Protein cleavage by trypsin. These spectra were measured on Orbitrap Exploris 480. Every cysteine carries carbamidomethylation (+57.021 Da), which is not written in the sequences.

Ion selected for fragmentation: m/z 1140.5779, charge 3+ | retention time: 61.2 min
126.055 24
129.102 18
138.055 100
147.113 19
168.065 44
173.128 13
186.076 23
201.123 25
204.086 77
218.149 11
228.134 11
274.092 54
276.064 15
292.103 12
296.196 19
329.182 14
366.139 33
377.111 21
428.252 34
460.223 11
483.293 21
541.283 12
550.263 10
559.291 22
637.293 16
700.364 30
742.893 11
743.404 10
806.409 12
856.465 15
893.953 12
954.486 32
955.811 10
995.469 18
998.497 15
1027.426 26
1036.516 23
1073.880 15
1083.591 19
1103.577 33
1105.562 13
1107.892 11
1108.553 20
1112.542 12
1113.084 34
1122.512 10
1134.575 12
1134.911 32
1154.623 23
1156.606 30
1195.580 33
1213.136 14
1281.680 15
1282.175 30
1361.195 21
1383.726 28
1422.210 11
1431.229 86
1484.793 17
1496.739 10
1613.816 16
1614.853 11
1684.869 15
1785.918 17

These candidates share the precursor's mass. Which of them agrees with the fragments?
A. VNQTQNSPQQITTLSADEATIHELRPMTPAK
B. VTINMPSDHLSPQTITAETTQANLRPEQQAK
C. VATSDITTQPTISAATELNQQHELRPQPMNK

B. The b and y ion matches total 2 for A, 24 for B and 1 for C.

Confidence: 0.99
Peak labels:
129.10 y(1)-H2O
147.11 y(1)
173.13 a(2)
201.12 b(2)
218.15 y(2)
228.13 internal-IN
296.20 b(3)-H2O
329.18 y(3)-NH3
428.25 b(4)
460.22 internal-TINM
541.28 b(5)-H2O
550.26 internal-PSDHL
559.29 b(5)
637.29 internal-PSDHLS
700.36 y(6)
742.89 y(13)++
856.47 y(7)
995.47 b(9)
1073.88 y(29)+++
1083.59 y(9)
1108.55 b(10)
1113.08 y(20)++
1134.58 precursor-H2O+++
1134.91 precursor-NH3+++
1154.62 y(10)
1156.61 y(21)++
1195.58 b(11)
1213.14 y(22)++
1281.68 y(23)++
1282.18 y(23)++ isotope
1383.73 y(12)
1422.21 y(26)-H2O++
1431.23 y(26)++
1484.79 y(13)
1496.74 y(27)++
1613.82 y(14)
1684.87 y(15)
1785.92 y(16)